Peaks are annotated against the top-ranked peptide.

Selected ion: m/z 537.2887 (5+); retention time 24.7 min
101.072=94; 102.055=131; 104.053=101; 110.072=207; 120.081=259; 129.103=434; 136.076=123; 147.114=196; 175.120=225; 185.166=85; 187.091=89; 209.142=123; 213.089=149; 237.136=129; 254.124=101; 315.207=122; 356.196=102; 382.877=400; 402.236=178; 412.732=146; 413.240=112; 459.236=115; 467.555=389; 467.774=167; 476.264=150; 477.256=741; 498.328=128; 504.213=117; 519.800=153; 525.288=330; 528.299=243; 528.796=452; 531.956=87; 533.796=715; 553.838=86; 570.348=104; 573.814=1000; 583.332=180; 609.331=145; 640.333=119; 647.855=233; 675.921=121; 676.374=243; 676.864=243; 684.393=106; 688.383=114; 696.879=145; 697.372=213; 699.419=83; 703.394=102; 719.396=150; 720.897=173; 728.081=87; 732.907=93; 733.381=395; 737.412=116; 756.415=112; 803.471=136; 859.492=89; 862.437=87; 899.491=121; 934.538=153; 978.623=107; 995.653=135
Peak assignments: 147.114 is y1 +K | 315.207 is y3 +PA | 402.236 is y4 +S | 934.538 is y8 | 467.774 is y8++ | 525.288 is y9++ +D | 573.814 is y10++ +P | 382.877 is y10+++ | 609.331 is y11++ +A | 237.136 is b2 +HV | 412.732 is b7++ | 477.256 is b8++ +E | 533.796 is b9++ +L | 356.196 is b9+++ | 583.332 is b10++ +V | 647.855 is b11++ +E | 733.381 is b13++ +GN | 129.103 is y1-H2O | 209.142 is a2 | 213.089 is int. PD | 504.213 is int. PDYQ | 101.072 is Imm-Q | 102.055 is Imm-E | 110.072 is Imm-H | 136.076 is Imm-Y
Best hit: HVLHTVHELVEGNAPDYQIKSPAK
Assignment confidence: near certain, 99%
Mods: none
Molecular formula: C120H188N34O36
Calculated monoisotopic mass: 2681.3925 Da
Precursor mass error: +5.4 ppm
Explained intensity: 54%
Bonds covered: 13 of 23
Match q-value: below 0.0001
Protein match: Carbon monoxide dehydrogenase (DEACI_1305, A0A8S0WZ83)
Position in protein: 119-142
Taxon: Acididesulfobacillus acetoxydans
Precursor neutral mass: 2681.407 Da

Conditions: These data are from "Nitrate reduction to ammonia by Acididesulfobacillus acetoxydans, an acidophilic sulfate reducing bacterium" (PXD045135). Sample organism: Acididesulfobacillus acetoxydans. Digestion of the proteins employed trypsin. Instrument: Orbitrap Exploris 480, HCD.